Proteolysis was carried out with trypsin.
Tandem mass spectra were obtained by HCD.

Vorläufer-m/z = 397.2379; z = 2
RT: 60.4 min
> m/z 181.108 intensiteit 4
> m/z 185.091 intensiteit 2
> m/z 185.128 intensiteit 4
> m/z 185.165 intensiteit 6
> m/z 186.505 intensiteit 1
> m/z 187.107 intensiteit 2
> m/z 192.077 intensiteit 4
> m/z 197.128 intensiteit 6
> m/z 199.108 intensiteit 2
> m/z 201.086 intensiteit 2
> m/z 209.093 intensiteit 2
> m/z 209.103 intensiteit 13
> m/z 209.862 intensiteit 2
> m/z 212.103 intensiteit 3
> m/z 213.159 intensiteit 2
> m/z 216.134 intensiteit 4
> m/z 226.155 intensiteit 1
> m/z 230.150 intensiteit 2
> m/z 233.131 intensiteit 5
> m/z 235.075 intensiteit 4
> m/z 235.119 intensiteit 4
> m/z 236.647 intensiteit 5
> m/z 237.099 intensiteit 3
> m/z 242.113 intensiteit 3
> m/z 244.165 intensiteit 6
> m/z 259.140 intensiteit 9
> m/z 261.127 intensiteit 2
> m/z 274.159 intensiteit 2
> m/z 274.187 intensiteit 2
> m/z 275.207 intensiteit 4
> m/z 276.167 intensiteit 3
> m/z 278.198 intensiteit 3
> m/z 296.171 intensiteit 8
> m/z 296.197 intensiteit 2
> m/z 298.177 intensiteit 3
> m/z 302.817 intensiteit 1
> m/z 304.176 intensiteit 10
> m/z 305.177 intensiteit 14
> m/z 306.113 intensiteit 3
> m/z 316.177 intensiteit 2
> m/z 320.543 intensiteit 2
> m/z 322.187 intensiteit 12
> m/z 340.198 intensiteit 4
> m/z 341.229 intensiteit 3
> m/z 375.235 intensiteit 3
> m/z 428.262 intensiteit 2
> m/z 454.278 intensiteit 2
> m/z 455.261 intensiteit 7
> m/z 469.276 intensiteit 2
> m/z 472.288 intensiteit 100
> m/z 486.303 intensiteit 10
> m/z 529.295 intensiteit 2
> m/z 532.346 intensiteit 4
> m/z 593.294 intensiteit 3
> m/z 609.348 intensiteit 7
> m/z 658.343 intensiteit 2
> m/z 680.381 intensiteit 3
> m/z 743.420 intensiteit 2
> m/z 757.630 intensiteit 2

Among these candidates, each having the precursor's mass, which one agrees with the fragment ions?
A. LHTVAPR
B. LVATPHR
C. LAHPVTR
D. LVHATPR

Candidate C, LAHPVTR.

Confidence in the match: secure
Peak identities: y4 472.288 | y5++ 305.177 | int AH 209.103 | b3 322.187 | b3-H2O 304.176 | y2-NH3 259.140 | y5-H2O++ 296.171 | y5 609.348 | y4-NH3 455.261 | int PV 197.128 | y4++ 236.647 | int HP 235.119 | int AH-CO 181.108 | b2 185.128 | y3 375.235 | y2 276.167 | y6 680.381 | int PVT 298.177 | y4-H2O 454.278